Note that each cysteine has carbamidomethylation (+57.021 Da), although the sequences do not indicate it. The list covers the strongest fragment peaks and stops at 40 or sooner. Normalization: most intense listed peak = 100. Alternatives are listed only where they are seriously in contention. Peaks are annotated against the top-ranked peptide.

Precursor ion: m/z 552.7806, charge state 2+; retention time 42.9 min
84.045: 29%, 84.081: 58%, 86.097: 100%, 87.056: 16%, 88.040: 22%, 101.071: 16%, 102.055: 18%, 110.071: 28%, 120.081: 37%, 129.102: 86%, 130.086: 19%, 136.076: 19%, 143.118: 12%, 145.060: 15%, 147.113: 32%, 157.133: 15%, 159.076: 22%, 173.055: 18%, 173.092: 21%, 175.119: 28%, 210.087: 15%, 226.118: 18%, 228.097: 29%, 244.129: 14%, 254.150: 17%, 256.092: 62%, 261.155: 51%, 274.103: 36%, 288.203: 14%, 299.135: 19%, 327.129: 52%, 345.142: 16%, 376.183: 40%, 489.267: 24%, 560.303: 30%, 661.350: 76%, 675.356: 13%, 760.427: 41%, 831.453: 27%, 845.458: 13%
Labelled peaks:
y1+ 147.113
y2+ 261.155
y3+ 376.183
y4+ 489.267
y5+ 560.303
y6+ 661.350
y7+ 760.427
y8+ 831.453
b2+ 173.055
b3+ 274.103
b4+ 345.142
y1-H2O+ 129.102
y1-NH3+ 130.086
y2-NH3+ 244.129
b3-H2O+ 256.092
b4-H2O+ 327.129
a1+ 88.040
a2+ 145.060
int. GT 159.076
int. TA 173.092
immonium K-NH3 84.081
immonium L/I 86.097
immonium N 87.056
Peptide: DGTAVTAIDNK, 0.99
Molecular formula: C45H77N13O19
Mass error: +0.7 ppm
Cleavages seen: 9 of 10
Protein match: Citrate synthase (MEDL_8294, A0A8S3QET5)
Residues: 227-237
Taxon: Mytilus edulis
Neutral mass: 1103.547 Da
Stretches of unproven order: D1-G2

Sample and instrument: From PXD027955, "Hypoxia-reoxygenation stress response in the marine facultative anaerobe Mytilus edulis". This one is from Mytilus edulis. Experimental condition: material: digestive gland mitochondria; extract: phosphoprotein enrichment; treatment: hypoxia-reoxygenation (10 min anoxia, 15 min reoxygenation). The proteins underwent trypsin digestion. Source instrument: Q Exactive.